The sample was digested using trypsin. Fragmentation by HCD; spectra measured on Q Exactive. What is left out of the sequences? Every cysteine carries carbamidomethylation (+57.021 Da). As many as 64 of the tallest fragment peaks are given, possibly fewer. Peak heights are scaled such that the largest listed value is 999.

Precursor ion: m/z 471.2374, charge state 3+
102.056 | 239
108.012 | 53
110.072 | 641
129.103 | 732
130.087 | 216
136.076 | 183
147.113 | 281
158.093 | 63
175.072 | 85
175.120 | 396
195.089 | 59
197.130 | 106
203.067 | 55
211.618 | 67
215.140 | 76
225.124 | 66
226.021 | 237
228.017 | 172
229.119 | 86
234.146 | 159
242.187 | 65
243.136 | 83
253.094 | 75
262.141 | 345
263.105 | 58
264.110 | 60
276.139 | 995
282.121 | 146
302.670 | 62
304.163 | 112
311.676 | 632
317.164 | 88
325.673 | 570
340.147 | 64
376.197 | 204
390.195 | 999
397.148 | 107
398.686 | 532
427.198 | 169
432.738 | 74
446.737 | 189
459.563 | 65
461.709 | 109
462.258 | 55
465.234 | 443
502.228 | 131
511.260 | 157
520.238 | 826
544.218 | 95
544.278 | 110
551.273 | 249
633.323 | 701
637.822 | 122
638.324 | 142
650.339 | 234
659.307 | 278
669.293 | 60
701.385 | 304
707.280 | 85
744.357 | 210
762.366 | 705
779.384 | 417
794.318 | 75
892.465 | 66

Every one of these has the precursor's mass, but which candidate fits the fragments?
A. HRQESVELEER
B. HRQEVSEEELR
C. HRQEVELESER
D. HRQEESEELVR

Select C (HRQEVELESER). b and y ions matched in the spectrum: 6 for A, 8 for B, 17 for C and 5 for D.

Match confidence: high
Fragment annotation: 102.056: immonium E; 110.072: immonium H; 158.093: y1-NH3; 175.120: y1; 211.618: b3 2+; 215.140: internal EL-CO; 225.124: internal EL-H2O; 229.119: internal EV; 243.136: internal EL; 276.139: b4 2+; 304.163: y2; 317.164: y5 2+; 325.673: b5 2+; 390.195: b6 2+; 446.737: b7 2+; 465.234: precursor-H2O 3+; 502.228: y4-H2O; 511.260: b8 2+; 520.238: y4; 551.273: b4; 633.323: y5; 637.822: y10 2+; 638.324: y10 2+ isotope; 650.339: b5; 744.357: y6-H2O; 762.366: y6; 779.384: b6; 892.465: b7